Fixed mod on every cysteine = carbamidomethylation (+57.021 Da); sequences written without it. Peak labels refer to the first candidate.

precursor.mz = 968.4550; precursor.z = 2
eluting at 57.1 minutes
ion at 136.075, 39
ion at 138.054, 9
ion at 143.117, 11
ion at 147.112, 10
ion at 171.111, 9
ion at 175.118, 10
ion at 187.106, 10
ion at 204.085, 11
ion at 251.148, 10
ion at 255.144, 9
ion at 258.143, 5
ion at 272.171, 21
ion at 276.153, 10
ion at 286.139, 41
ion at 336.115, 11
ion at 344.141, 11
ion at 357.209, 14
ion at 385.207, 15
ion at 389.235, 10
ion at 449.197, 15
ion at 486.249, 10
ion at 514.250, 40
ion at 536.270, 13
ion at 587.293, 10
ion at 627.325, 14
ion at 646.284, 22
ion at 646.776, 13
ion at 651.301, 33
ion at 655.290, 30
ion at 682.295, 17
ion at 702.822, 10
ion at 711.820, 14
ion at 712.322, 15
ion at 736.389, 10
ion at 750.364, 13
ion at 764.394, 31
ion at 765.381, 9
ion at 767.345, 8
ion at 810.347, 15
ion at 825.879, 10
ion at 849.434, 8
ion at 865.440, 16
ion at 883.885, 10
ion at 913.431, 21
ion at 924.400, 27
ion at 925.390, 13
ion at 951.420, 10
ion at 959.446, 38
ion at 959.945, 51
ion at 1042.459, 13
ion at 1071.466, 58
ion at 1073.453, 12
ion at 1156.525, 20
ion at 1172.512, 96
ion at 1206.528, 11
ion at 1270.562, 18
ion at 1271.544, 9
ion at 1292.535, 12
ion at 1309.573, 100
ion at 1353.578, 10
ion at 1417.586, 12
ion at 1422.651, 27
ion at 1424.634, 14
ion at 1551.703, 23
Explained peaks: imm(Y) (136.08); a2 (143.12); b2 (171.11); y1 (175.12); IH internal (251.15); y2-NH3 (255.14); a3 (258.14); y2 (272.17); b3 (286.14); a4 (357.21); b4 (385.21); b5 (514.25); b6 (627.33); y10-H2O^2 (646.28); y10-NH3^2 (646.78); y10^2 (655.29); y5 (682.30); y11-H2O^2 (702.82); y11^2 (711.82); y11^2+i (712.32); b7 (764.39); y12-H2O^2 (767.35); y6 (810.35); y13^2 (825.88); b8 (865.44); y7 (924.40); prec-H2O^2 (959.45); prec-NH3^2 (959.95); y8 (1071.47); y9 (1172.51); y10-NH3 (1292.54); y10 (1309.57); y11 (1422.65); y12 (1551.70)
Possible peptides: {"GIDVEIHTFNQSCYPR": "99%"}
Modified residues: only the fixed ones; Molecular formula: C84H126N24O27S; Calculated monoisotopic mass: 1934.8945 Da; Error: +0.5 ppm; Explained intensity: 70%; Backbone bonds with an ion: 12 of 15; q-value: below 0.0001

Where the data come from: Sample organism: Nasonia vitripennis. Proteins were cut into peptides with trypsin. Acquisition was done on Q Exactive HF.